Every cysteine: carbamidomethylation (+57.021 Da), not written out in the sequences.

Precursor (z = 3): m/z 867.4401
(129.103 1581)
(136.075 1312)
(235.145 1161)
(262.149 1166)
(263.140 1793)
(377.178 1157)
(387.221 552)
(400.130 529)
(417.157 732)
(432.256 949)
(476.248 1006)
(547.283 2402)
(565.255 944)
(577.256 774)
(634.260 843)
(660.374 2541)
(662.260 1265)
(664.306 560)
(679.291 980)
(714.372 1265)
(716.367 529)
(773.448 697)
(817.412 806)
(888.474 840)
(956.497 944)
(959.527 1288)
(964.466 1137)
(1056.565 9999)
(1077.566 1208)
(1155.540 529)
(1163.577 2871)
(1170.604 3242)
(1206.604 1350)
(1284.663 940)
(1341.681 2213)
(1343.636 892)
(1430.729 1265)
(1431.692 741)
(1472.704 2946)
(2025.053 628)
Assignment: FKADDIGNPLVSHEIFNVGDGTVR
Est. probability: 90%
Next best: -
Theoretical neutral mass: 2599.3031 Da | Precursor error: -1.8 ppm | Bonds covered: 8 of 23 | Protein match: Agglutinin domain-containing protein (E5676_scaffold266G001160, A0A5D3DLV4) | Residues: 184-207 | Protein's organism: Cucumis melo | Measured neutral mass: 2599.298 Da | Stretches of unproven order: F1-D5, I6-V11, S12-H13, N17-G19, G21-R24
Assignments:
432.256  y4
547.283  y5
817.412  y8
964.466  y9
1077.566  y10
1206.604  y11
1430.729  y13
577.256  b5
1170.604  b11
1155.540  b22-NH3++

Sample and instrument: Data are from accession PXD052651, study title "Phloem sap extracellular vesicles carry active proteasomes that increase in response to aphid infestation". The sample derives from Cucumis melo var. momordica. The study characterises the proteome of extracellular vesicles isolated from melon phloem sap and asks how it changes in response to aphid infestation. Vesicle samples from aphid-infested and non-infested plants were analysed; each run holds two pooled samples, with two runs per condition. Experimental condition: material: phloem sap extracellular vesicles. The peptides result from digestion with trypsin. Recorded on TripleTOF 5600.